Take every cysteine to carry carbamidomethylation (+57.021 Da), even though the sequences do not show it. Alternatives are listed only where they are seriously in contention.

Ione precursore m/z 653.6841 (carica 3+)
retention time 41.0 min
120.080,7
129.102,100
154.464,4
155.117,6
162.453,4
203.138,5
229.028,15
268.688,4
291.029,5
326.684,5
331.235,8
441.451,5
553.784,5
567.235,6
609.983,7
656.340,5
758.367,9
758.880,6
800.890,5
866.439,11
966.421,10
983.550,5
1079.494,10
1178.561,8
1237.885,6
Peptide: KVASLEESEGNKQDLKAL
P(correct): 60%
Precursor neutral mass: 1958.030 Da
Interpreted peaks:
203.138	y2
331.235	y3
758.367	b14^2
866.439	y16^2

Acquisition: The origin of the sample is Homo sapiens. Conditions of this sample: material: frontal cortex; clinical group: Alzheimer's disease. The protease used was Lys-N. The peptide ions were fragmented by HCD; the mass spectrometer was Orbitrap Eclipse.